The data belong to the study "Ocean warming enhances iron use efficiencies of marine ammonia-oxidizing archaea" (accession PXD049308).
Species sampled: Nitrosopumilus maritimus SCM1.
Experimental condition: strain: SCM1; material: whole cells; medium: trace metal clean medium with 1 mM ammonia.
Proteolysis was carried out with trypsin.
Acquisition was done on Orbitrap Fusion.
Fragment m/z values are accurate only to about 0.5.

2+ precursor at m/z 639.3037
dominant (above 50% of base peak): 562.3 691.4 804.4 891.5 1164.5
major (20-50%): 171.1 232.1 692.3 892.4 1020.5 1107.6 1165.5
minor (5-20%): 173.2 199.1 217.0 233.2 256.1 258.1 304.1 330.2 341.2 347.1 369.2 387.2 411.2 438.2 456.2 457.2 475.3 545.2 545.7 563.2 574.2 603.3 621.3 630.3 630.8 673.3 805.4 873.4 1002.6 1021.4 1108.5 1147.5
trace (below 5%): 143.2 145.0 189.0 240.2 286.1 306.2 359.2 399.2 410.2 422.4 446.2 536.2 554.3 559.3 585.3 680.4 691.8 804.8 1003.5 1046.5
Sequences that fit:
1) IGSESLESQDGR (0.99)
Modified residues: none
Precursor mass error: +2.6 ppm
Explained intensity: 78%
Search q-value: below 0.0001
From protein: DNA/RNA-binding protein Alba (albA, A9A323)
Species: Nitrosopumilus maritimus
Residues the ladder does not order: G11-R12
Explained peaks: a2 at 143.2, b2 at 171.1, y2 at 232.1, b3-H2O at 240.2, b3 at 258.1, y3-NH3 at 330.2, y3 at 347.1, a4 at 359.2, b4-H2O at 369.2, b4 at 387.2, b5-H2O at 456.2, y4 at 475.3, y5-NH3 or y10-H2O 2+ at 545.2, y10 2+ at 554.3, a6 at 559.3, y5 at 562.3, y5 M+1 at 563.2, parent-H2O 2+ at 630.3, y6-H2O at 673.3, y6 at 691.4, y7 at 804.4, y8-H2O at 873.4, y8 at 891.5, y8 M+1 at 892.4, y9-H2O at 1002.6, y9 at 1020.5, y9 M+1 at 1021.4, b10 at 1046.5, y10 at 1107.6, y10 M+1 at 1108.5, y11-NH3 at 1147.5, y11 at 1164.5, y11 M+1 at 1165.5